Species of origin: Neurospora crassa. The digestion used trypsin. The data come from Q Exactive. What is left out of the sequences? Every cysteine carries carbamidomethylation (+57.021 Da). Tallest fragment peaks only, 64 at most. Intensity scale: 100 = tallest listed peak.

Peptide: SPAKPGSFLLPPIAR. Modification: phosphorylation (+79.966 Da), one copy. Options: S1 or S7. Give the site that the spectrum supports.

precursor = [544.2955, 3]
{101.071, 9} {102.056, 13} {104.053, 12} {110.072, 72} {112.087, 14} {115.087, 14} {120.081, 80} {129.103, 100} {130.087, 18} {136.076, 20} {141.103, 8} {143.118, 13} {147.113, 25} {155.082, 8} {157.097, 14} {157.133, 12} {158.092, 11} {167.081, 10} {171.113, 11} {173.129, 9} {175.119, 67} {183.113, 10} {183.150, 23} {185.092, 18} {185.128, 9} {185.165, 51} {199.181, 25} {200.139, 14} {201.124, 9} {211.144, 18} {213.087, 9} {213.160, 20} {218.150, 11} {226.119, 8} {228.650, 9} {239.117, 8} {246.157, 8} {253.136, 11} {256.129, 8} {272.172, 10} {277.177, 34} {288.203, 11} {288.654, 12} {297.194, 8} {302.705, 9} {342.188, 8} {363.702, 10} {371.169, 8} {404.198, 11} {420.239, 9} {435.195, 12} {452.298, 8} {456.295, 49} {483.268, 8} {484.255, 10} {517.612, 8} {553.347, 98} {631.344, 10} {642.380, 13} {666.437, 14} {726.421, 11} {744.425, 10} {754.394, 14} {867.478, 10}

A fit to b_2+ at 185.092 and b_3+ at 256.129 is obtained with S7 and not with S1. Site assignment: S7 (SPAKPGS(+79.97)FLLPPIAR).

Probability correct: 90%
Not ruled out: S(+79.97)PAKPGSFLLPPIAR, 5%
Peak identities (best match):
175.12 → y_1+
246.16 → y_2+
456.30 → y_4+
228.65 → y_4++
553.35 → y_5+
277.18 → y_5++
666.44 → y_6+
185.09 → b_2+
256.13 → b_3+
158.09 → y_1-NH3+
167.08 → b_2-H2O+
754.39 → b_8-H3PO4+
867.48 → b_9-H3PO4+
157.10 → a_2+
297.19 → internal PAK
112.09 → immonium R-NH3
120.08 → immonium F